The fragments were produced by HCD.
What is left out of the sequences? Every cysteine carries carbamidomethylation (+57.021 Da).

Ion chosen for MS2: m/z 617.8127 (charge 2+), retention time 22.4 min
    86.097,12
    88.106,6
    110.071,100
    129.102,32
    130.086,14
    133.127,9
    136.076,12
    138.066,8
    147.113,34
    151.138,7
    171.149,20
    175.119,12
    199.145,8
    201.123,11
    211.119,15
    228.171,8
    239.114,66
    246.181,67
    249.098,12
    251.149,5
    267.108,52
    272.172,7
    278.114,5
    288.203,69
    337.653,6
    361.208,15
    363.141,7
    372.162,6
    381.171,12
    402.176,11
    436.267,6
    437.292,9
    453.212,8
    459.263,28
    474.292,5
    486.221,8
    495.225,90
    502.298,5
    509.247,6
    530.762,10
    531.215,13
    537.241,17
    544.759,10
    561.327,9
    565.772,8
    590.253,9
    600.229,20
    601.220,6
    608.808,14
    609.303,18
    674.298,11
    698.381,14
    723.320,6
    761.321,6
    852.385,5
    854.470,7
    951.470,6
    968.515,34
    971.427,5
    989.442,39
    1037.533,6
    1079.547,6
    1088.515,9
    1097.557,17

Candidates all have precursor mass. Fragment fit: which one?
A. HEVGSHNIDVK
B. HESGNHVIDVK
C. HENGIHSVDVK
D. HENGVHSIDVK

D; HENGVHSIDVK.

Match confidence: 0.99
Matched peaks: [(86.097, "L/I immonium"), (110.071, "H immonium"), (129.102, "y(1)-H2O"), (130.086, "y(1)-NH3"), (147.113, "y(1)"), (201.123, "internal SI"), (228.171, "y(2)-H2O"), (239.114, "a(2)"), (246.181, "y(2)"), (249.098, "b(2)-H2O"), (267.108, "b(2)"), (337.653, "b(6)++"), (361.208, "y(3)"), (363.141, "b(3)-H2O"), (372.162, "b(7)-H2O++"), (381.171, "b(7)++"), (453.212, "internal HSID"), (474.292, "y(4)"), (486.221, "b(9)-H2O++"), (495.225, "b(9)++"), (509.247, "a(5)"), (537.241, "b(5)"), (544.759, "b(10)++"), (561.327, "y(5)"), (608.808, "precursor-H2O++"), (609.303, "precursor-NH3++"), (674.298, "b(6)"), (698.381, "y(6)"), (854.470, "y(8)"), (968.515, "y(9)"), (971.427, "b(9)-H2O"), (989.442, "b(9)"), (1079.547, "y(10)-H2O"), (1088.515, "b(10)"), (1097.557, "y(10)")]